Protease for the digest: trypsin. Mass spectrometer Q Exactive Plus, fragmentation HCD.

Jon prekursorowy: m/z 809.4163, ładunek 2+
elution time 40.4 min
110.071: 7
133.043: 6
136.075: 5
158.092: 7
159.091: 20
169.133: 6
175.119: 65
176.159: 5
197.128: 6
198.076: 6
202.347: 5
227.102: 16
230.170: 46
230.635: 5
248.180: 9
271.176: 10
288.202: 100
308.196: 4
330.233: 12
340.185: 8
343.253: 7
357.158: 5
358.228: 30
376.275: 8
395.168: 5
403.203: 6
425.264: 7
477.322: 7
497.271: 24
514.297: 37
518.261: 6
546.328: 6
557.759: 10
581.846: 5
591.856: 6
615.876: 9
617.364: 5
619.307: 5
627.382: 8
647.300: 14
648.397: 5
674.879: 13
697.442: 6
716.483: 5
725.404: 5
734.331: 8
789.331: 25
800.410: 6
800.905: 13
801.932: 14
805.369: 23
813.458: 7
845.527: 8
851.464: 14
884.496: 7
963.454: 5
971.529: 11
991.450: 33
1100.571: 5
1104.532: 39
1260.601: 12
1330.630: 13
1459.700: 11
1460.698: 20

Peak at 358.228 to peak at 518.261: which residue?
Difference 160.033, in line with cysteine (C) with carbamidomethylation (residue mass 160.031).

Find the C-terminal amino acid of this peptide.
R = arginine.

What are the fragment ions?
175.119 y1 +R | 288.202 y2 +L | 514.297 y4 +PE | 627.382 y5 +I | 813.458 y6 +W | 884.496 y7 +A | 971.529 y8 +S | 1100.571 y9 +E | 1260.601 y10 +C(cam) | 358.228 b1 +(tmt)-Q | 518.261 b2 +C(cam) | 647.300 b3 +E | 734.331 b4 +S | 805.369 b5 +A | 991.450 b6 +W | 1104.532 b7 +I | 1330.630 b9 +PE | 158.092 y1-NH3 | 271.176 y2-NH3 | 497.271 y4-NH3 | 330.233 a1 | 619.307 a3 | 963.454 a6 | 800.410 parent-H2O++ | 800.905 parent-NH3++ | 227.102 internal-PE | 340.185 internal-IPE | 133.043 imm. C(cam) | 159.091 imm. W | 230.170 whole tag

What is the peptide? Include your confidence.
(tmt)-QC(cam)ESAWIPELR - confident

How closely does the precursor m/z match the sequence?
The theoretical m/z is 809.4165, which gives an error of -0.2 ppm.

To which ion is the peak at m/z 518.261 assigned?
mz=518.261; ion=b2; description=the first 2 residues (QC), charge 1+

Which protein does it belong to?
Ribosomal RNA small subunit methyltransferase E (E8L03_03935, A0ABX6NDI3), residues 137 to 147; number of other genes with the same peptide: 1.